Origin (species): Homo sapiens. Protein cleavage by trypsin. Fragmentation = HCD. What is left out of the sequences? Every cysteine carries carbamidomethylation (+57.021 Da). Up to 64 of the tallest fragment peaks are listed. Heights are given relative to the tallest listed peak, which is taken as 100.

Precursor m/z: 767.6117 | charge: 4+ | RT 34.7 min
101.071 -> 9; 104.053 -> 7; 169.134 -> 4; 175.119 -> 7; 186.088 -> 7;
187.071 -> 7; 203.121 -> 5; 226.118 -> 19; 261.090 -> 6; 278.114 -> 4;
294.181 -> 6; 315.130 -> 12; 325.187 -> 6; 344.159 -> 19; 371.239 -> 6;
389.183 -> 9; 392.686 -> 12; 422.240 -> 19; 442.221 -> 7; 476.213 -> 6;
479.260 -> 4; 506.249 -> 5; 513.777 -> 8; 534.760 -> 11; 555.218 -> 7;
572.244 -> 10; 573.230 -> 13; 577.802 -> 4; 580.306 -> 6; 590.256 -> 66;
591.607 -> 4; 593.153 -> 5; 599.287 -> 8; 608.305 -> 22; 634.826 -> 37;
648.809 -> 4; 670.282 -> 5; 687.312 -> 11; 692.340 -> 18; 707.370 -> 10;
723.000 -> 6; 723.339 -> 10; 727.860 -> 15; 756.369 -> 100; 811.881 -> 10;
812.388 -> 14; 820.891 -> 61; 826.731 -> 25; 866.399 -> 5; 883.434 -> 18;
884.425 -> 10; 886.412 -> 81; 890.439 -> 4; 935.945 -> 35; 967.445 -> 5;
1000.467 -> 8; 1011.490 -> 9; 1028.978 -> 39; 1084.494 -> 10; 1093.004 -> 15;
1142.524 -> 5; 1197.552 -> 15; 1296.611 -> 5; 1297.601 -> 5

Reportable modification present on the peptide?
None.

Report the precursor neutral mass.
It is 3066.418 Da, since (m/z − 1.00728) × 4 gives that value.

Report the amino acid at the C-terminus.
Arginine (R)

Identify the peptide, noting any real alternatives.
PQYSNPPVQGEVMEGADNQGAGEQGRPVR
Match confidence: 0.99

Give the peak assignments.
175.119: y_1, 371.239: y_3, 513.777: y_10++, 577.802: y_11++, 634.826: y_12++, 692.340: y_13++, 727.860: y_14++, 756.369: y_15++, 820.891: y_16++, 886.412: y_17++, 935.945: y_18++, 1000.467: y_19++, 1028.978: y_20++, 1093.004: y_21++, 826.731: y_24+++, 226.118: b_2, 389.183: b_3, 476.213: b_4, 590.256: b_5, 687.312: b_6, 883.434: b_8, 1011.490: b_9, 1197.552: b_11, 1296.611: b_12, 811.881: y_16-H2O++, 1084.494: y_21-NH3++, 572.244: b_5-H2O, 573.230: b_5-NH3, 670.282: b_6-NH3, 866.399: b_8-NH3, 186.088: internal QG, 187.071: internal GE, 261.090: internal ME, 294.181: internal PPV, 315.130: internal QGE, 325.187: internal PVQ, 422.240: internal PPVQ, 479.260: internal PPVQG, 608.305: internal PPVQGE, 101.071: Q immonium, 104.053: M immonium, 812.388: y_16-H2O++ 13C

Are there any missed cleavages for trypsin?
No, none.

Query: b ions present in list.
b2, b3, b4, b5, b6, b8, b9, b11 and b12.

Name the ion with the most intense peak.
m/z 756.369 is labelled y_15++, which refers to the last 15 residues (GADNQGAGEQGRPVR), charge 2+.

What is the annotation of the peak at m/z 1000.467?
The m/z 1000.467 peak is y_19++, meaning the last 19 residues (EVMEGADNQGAGEQGRPVR), charge 2+.